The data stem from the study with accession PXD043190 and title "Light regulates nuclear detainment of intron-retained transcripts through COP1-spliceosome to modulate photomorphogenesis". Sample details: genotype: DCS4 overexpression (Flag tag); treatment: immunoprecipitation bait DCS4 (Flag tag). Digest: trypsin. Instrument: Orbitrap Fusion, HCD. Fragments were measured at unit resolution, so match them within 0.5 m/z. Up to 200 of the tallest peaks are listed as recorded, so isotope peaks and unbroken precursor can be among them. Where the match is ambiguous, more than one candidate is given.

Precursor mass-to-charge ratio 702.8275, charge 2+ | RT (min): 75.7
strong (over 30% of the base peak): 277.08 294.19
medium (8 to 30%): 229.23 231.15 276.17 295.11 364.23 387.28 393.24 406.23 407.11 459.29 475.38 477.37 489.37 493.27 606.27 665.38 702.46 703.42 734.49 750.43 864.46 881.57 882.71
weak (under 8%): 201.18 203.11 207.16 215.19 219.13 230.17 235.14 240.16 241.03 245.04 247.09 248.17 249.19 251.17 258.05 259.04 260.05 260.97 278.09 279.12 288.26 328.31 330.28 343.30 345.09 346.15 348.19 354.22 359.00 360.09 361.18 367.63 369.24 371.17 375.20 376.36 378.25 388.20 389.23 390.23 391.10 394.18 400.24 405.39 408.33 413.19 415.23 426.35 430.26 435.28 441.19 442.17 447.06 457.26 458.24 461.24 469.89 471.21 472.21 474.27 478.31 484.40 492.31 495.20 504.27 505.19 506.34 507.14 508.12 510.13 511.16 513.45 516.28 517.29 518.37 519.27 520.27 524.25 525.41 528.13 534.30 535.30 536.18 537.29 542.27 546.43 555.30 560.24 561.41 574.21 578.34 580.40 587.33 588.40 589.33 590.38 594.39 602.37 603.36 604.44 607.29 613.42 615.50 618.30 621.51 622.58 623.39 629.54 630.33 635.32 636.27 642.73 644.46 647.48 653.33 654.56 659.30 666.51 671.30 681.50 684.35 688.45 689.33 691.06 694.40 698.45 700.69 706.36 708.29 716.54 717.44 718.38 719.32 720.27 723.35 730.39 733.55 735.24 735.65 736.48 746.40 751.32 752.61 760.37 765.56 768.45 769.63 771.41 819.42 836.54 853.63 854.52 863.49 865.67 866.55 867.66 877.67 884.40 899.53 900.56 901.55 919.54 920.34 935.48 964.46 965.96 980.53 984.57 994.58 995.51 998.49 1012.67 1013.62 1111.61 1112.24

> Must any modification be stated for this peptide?
No, none to report.

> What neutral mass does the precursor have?
1403.640 Da, calculated as (m/z − 1.00728) × 2.

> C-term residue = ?
Glutamine, symbol Q.

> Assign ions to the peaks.
- y2 +FQ, 294.19
- y3 +V, 393.24
- b2 +LS, 201.18
- b4 +FE, 477.37
- b5 +E, 606.27
- b6 +Q, 734.49
- b7 +F, 881.57
- b9 +MV, 1111.61
- y2-H2O, 276.17
- y2-NH3, 277.08
- b4-H2O, 459.29
- b7-NH3, 864.46
- b5 M+1, 607.29
- b7 M+1, 882.71

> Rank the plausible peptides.
LSFEEQFMVFQ, probability 0.99